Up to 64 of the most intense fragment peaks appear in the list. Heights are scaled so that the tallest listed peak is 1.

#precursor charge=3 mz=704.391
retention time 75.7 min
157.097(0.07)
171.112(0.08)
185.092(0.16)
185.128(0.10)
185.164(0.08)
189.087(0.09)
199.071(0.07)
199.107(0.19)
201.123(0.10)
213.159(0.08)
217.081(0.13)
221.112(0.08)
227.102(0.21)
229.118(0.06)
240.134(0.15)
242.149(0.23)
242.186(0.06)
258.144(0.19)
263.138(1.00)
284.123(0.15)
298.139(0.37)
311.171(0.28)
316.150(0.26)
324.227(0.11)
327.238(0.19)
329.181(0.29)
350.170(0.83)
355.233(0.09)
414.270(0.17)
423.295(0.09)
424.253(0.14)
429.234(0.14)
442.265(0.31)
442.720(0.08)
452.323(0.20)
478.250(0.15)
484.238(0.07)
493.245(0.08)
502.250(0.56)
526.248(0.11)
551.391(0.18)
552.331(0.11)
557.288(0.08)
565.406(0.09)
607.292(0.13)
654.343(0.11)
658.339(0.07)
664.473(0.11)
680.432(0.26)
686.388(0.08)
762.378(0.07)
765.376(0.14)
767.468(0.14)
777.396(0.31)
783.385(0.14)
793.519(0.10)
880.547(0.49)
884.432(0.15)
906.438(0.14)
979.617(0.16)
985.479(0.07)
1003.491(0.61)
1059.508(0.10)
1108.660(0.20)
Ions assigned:
221.112	y2
478.250	y4
607.292	y5
777.396	y7
906.438	y8
1003.491	y9
502.250	y9^2
217.081	b2
316.150	b3
429.234	b4
767.468	b7
880.547	b8
979.617	b9
1108.660	b10
985.479	y9-18
493.245	y9-18^2
199.071	b2-18
298.139	b3-18
189.087	a2
284.123	internal-PEG
324.227	internal-PLL
423.295	internal-PLLV
452.323	internal-IKPL
526.248	internal-PEGLE
654.343	internal-PEGLEK
Proposed peptide: DTVIKPLLVEPEGLEKETT (confidence 99%)
Theoretical neutral mass: 2110.1409 Da; Explained intensity: 42%; From protein: Alpha-2-macroglobulin (A2M, P01023); Protein positions: 897-915; Taxon: Homo sapiens; Order not shown by the fragments: D1-T2, K5-L7, G13-L14, K16-E17

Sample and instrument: The sample comes from Homo sapiens. The sample: material: lung tissue; clinical group: adjacent non-malignant lung tissue; method: nanoLC-MS/MS, Q Exactive Plus, data-dependent, label-free. These are HCD spectra.